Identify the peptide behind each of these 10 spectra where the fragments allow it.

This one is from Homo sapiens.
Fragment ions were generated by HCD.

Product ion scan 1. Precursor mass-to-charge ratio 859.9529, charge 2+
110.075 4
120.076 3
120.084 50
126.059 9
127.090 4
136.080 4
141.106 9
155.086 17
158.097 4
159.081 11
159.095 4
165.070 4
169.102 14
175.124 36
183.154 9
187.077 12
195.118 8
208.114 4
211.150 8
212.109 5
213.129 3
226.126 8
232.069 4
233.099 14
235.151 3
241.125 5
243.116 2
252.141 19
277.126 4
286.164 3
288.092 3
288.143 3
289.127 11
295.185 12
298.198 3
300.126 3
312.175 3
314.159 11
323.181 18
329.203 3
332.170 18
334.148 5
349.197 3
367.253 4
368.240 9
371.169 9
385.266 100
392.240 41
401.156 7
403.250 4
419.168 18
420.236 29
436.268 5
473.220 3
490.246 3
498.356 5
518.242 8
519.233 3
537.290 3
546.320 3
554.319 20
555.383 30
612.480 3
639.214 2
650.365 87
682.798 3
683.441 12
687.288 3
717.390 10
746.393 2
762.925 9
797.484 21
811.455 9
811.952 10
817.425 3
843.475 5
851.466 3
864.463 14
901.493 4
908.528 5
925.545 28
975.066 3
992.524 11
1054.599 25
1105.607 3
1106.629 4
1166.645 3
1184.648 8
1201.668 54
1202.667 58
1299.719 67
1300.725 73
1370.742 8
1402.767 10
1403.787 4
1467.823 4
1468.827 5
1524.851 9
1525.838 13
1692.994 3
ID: PPGPAPPLQFYPQGPR, probability 60%; else other, probability 40%
Fragment ions:
y12: 1370.742

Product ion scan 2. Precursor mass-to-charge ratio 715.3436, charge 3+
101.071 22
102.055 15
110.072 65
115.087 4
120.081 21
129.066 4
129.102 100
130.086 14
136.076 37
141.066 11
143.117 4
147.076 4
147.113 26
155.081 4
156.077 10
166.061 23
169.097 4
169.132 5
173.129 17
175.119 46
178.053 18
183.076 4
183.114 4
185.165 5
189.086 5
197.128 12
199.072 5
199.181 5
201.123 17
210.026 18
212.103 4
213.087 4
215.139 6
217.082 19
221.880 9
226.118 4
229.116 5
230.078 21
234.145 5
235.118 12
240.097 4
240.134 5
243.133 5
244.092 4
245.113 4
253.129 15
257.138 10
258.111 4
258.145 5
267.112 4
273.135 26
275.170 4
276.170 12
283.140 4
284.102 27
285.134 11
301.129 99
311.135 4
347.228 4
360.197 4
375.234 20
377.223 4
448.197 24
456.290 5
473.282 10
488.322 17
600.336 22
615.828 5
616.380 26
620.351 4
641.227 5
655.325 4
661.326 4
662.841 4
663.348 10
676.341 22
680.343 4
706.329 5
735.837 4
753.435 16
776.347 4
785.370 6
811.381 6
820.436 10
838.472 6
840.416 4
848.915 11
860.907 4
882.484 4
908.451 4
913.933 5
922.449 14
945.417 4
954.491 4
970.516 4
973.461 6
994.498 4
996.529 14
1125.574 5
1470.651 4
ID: YHFKVDNDENEHQLSLR, probability 99%
Mass error: +0.3 ppm; Bond coverage: 10 of 16; Residues the ladder does not order: Y1-H2, K4-D8, S15-L16
Fragment ions:
b2: 301.129
imm. H: 110.072
y1: 175.119
imm. Y: 136.076
a2: 273.135
y5: 616.380
b3: 448.197
imm. Q: 101.071
imm. F: 120.081
y3: 375.234
y4: 488.322
y6: 753.435
imm. E: 102.055
y8: 996.529
y15(2+): 922.449
y14(2+): 848.915
y9: 1125.574
y15-17(2+): 913.933
y6(2+): 377.223
y7: 882.484
y13-17(2+): 776.347
y14-17(2+): 840.416

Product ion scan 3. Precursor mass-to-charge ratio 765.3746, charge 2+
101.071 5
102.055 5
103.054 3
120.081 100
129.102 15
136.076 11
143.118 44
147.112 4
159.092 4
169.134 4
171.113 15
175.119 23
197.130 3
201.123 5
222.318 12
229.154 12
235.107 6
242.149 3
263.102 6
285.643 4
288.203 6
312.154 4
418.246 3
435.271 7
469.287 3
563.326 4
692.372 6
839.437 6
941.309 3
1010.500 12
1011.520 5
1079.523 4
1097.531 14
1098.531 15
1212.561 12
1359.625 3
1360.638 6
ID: GIFDSGNFEQFLR, probability 99%
Mass error: +2.4 ppm; Bond coverage: 10 of 12; Residues the ladder does not order: G1-I2, G6-N7
Fragment ions:
imm. F: 120.081
a2: 143.118
y1: 175.119
y9 M+1: 1098.531
b2: 171.113
y9: 1097.531
y8: 1010.500
y10: 1212.561
y3: 435.271
y6: 839.437
y5: 692.372
int FD-28: 235.107
int FD: 263.102
y2: 288.203
imm. E: 102.055
imm. Q: 101.071
y4: 563.326
y9-18: 1079.523
y11: 1359.625
y3-17: 418.246

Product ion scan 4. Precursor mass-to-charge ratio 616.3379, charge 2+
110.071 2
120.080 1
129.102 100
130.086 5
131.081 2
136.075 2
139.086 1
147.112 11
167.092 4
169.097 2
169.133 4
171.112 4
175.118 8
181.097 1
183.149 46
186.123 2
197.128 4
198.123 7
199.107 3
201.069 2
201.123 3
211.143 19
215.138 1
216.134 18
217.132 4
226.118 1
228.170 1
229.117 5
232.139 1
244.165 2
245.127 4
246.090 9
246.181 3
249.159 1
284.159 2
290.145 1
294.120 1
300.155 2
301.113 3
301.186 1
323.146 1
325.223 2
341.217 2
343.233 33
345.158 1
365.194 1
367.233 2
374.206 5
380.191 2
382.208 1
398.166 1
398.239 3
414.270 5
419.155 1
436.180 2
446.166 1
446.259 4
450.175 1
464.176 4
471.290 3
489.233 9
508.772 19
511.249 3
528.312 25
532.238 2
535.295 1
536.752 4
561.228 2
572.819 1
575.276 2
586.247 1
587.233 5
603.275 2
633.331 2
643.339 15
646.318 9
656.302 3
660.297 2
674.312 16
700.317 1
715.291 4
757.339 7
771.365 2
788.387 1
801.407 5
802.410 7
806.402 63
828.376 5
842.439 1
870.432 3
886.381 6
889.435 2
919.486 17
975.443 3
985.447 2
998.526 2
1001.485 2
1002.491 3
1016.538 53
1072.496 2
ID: SKPIYDGGAPVK, probability 99%
Mass error: +0.3 ppm; Bond coverage: 11 of 11; Residues the ladder does not order: none
Fragment ions:
y1-18: 129.102
y8: 806.402
y10: 1016.538
int PI-28: 183.149
y3: 343.233
y6: 528.312
int PI: 211.143
y10(2+): 508.772
b2: 216.134
y9: 919.486
y7: 643.339
y1: 147.112
int PIYD: 489.233
b2-18: 198.123
y1-17: 130.086
int PIY: 374.206
y4: 414.270
int PV: 197.128
int PV-28: 169.133
int DGGA: 301.113
y5: 471.290
b2-17: 199.107
y2: 246.181
imm. Y: 136.075
int PIYDGG: 603.275
b9: 889.435
y3-18: 325.223
int AP: 169.097
y10-18: 998.526
y8-18: 788.387
y11(2+): 572.819
y2-18: 228.170
int GAP: 226.118

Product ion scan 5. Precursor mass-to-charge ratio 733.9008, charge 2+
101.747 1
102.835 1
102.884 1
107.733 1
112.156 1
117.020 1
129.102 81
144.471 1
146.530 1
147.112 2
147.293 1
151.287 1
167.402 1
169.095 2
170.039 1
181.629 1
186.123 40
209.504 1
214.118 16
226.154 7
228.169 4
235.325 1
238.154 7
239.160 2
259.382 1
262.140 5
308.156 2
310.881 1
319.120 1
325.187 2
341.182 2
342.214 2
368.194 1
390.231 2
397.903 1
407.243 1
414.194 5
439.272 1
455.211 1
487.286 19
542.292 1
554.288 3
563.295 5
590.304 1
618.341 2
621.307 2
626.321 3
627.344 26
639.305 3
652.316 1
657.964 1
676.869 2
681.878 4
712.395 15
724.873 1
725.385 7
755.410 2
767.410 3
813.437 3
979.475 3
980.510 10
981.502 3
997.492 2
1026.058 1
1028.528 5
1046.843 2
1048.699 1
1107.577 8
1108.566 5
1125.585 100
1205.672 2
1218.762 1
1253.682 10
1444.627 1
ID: NVKPSQTPQPKDK, probability 99%
Mass error: -1.3 ppm; Bond coverage: 10 of 12; Residues the ladder does not order: S5-Q6, P8-Q9
Fragment ions:
y10: 1125.585
y1-18: 129.102
a2: 186.123
y11(2+): 627.344
y4: 487.286
b2: 214.118
y6: 712.395
y11: 1253.682
b9: 980.510
y10-18: 1107.577
prec-17(2+): 725.385
int KP: 226.154
y10(2+): 563.295
y10-17: 1108.566
y2: 262.140
int PSQT: 414.194
y9: 1028.528
int VK: 228.169
int PSQTPQ: 639.305
y7: 813.437
y10-18(2+): 554.288
int PKD: 341.182
y11-18(2+): 618.341
y12(2+): 676.869
b3: 342.214
y1: 147.112
y3: 390.231
b3-17: 325.187
b7: 755.410
b11: 1205.672
b4: 439.272

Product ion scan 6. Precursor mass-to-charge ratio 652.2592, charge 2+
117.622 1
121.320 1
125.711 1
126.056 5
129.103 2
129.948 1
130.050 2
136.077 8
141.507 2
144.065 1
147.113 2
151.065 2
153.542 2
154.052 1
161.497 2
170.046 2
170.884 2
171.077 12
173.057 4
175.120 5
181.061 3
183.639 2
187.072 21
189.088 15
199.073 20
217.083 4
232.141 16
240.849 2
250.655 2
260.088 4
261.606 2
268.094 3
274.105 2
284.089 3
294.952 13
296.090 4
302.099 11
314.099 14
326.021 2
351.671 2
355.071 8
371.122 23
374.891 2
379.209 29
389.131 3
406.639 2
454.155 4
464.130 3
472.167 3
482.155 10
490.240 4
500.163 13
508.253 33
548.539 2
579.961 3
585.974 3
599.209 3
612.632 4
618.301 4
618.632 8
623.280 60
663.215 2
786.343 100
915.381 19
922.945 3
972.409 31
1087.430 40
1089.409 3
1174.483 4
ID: ESDGEYDEFGR, probability 99%
Mass error: +2.9 ppm; Bond coverage: 9 of 10; Residues the ladder does not order: E1-S2
Fragment ions:
y6: 786.343
y5: 623.280
y9: 1087.430
y4: 508.253
y8: 972.409
y3: 379.209
b4-18: 371.122
int GE: 187.072
b2-18: 199.073
y7: 915.381
y2: 232.141
a2: 189.088
b3-18: 314.099
b5-18: 500.163
int DGE: 302.099
imm. Y: 136.077
y1: 175.120
b2: 217.083
y4-18: 490.240
int SDG: 260.088
int DG: 173.057
int DGE-18: 284.089
b4: 389.131

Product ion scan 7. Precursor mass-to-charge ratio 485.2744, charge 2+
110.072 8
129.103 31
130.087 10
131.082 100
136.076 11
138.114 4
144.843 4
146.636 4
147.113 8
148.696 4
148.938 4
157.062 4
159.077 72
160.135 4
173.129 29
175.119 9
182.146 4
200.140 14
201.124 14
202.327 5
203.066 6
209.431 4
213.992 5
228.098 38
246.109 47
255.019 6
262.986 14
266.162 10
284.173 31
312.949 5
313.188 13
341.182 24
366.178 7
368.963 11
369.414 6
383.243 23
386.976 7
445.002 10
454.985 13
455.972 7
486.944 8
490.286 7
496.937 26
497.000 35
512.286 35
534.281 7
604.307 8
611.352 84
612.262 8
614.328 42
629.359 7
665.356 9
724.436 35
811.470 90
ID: SASLVEVHK, probability 99%
Mass error: +5.3 ppm; Bond coverage: 7 of 8; Residues the ladder does not order: S1-A2
Fragment ions:
a2: 131.082
y7: 811.470
y5: 611.352
b2: 159.077
b3: 246.109
b3-18: 228.098
y6: 724.436
y4: 512.286
y2: 284.173
y1-18: 129.103
int SL-28: 173.129
b4-18: 341.182
y3: 383.243
int SL: 201.124
y1-17: 130.087
y2-18: 266.162
y1: 147.113
imm. H: 110.072
int EVH: 366.178

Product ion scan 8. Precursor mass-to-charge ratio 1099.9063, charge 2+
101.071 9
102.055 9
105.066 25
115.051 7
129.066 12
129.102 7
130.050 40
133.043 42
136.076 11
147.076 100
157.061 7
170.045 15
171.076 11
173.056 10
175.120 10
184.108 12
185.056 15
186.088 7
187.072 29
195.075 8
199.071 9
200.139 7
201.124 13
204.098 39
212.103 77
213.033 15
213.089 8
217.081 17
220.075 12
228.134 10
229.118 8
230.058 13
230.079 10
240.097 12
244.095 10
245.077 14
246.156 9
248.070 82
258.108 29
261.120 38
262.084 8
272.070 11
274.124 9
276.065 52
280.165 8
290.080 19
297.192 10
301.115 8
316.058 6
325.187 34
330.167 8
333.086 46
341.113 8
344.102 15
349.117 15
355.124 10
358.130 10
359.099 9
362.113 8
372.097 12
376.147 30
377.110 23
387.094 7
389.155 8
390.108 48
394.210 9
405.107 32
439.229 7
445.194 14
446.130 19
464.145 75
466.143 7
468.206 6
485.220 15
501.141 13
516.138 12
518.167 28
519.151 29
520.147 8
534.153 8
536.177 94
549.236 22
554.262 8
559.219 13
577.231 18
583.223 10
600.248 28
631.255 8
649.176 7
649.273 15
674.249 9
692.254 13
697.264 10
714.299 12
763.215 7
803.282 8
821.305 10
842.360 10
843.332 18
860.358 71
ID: SC[Carbamidomethyl]TDIDEC[Carbamidomethyl]EDNPNIC[Carbamidomethyl]DGGQ, probability 99%
Mass error: +6.6 ppm; Bond coverage: 12 of 18; Residues the ladder does not order: S1-C2, C8-N11, P12-I14
Fragment ions:
y1: 147.076
y5: 536.177
b2: 248.070
int NP: 212.103
b4: 464.145
y8: 860.358
int C[Carbamidomethyl]D: 276.065
int C[Carbamidomethyl]DGG: 390.108
int C[Carbamidomethyl]DG: 333.086
imm. C(cam): 133.043
y1-17: 130.050
y2: 204.098
y3: 261.120
int PNI: 325.187
int DEC[Carbamidomethyl]: 405.107
y4: 376.147
y5-17: 519.151
y2-17: 187.072
y5-18: 518.167
int PNIC[Carbamidomethyl]D: 600.248
int C[Carbamidomethyl]TD: 377.110
a5: 549.236
b4-18: 446.130
int EC[Carbamidomethyl]: 290.080
y8-17: 843.332
b5: 577.231
int TD: 217.081
int PNIC[Carbamidomethyl]: 485.220
b3: 349.117
int TDID: 445.194
int DE: 245.077
b6: 692.254
int DI-28: 201.124
b2-18: 230.058
b5-18: 559.219
a2: 220.075
int NP-28: 184.108
y1-18: 129.066
int EC[Carbamidomethyl]-18: 272.070
int DG: 173.056
b7: 821.305
int DN: 230.079
y3-17: 244.095
int NI: 228.134
int IC[Carbamidomethyl]: 274.124
imm. Q: 101.071
int TD-18: 199.071
b6-18: 674.249
imm. E: 102.055
int DEC[Carbamidomethyl]E: 534.153
int TDI: 330.167
b7-18: 803.282
int DI: 229.118
int C[Carbamidomethyl]T: 262.084
y6-18: 631.255
int DEC[Carbamidomethyl]-18: 387.094
int NI-28: 200.139
y2-18: 186.088
int NPNI: 439.229
int GG: 115.051

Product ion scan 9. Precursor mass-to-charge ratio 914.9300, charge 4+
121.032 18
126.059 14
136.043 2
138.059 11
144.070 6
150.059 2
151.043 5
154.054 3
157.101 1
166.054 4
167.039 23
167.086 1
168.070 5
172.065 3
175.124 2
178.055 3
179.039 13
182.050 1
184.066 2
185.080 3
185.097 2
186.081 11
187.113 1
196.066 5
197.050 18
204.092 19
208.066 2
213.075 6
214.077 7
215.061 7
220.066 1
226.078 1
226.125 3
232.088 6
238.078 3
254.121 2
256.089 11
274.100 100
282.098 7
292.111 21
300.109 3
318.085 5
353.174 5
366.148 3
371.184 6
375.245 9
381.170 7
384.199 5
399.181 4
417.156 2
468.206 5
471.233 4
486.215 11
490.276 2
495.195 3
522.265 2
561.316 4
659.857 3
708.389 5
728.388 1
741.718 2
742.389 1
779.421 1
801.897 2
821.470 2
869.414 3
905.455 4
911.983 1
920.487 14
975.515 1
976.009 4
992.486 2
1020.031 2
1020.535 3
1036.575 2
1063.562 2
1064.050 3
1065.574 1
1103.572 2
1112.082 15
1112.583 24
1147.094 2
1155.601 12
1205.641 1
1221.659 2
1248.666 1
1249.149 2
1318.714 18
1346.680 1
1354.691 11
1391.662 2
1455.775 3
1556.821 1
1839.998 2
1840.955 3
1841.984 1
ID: GGEPSQLPHC[Carbamidomethyl]PSVSPSAQPWTHPGQSQLFADLSR via the M+1 peak, probability 35%; else GGEPSQLPHC[Carbamidomethyl]PSVSPSAQ[Deamidated]PWTHPGQSQLFADLSR, probability 5%; else GGEPSQ[Deamidated]LPHC[Carbamidomethyl]PSVSPSAQPWTHPGQSQLFADLSR, probability 5%; else GGEPSQLPHC[Carbamidomethyl]PSVSPSAQPWTHPGQ[Deamidated]SQLFADLSR, probability 5%; else other, probability 50%
Fragment ions (first sequence):
b3-18: 226.078

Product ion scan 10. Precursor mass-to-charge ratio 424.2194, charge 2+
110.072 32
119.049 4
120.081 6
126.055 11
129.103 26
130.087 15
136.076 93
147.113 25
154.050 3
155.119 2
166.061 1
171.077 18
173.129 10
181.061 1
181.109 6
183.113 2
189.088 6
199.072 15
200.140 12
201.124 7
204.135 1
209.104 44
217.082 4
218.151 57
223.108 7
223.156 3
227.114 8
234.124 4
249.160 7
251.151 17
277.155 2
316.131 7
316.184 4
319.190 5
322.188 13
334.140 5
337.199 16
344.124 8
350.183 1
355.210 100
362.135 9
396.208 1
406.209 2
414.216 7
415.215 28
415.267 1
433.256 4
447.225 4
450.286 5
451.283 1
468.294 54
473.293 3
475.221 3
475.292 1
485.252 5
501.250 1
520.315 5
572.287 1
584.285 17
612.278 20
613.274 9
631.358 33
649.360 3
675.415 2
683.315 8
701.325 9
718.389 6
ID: ESYLHAK, probability 99%
Mass error: +0.8 ppm; Bond coverage: 6 of 6; Residues the ladder does not order: none
Fragment ions:
y3: 355.210
imm. Y: 136.076
y2: 218.151
y4: 468.294
int HA: 209.104
y5: 631.358
imm. H: 110.072
prec-18(2+): 415.215
y1-18: 129.103
y1: 147.113
b5-18: 612.278
int LH: 251.151
y3-18: 337.199
y1-17: 130.087
b2-18: 199.072
int LHA: 322.188
y2-18: 200.140
b3-18: 362.135
b6: 701.325
b6-18: 683.315
y2-17: 201.124
int YLH: 414.216
int YL-28: 249.160
int HA-28: 181.109
y6: 718.389
a2: 189.088
int YLHA: 485.252
y4-18: 450.286
b2: 217.082
y5(2+): 316.184
int LH-28: 223.156
b4-18: 475.221
int YL: 277.155
int SYLH: 501.250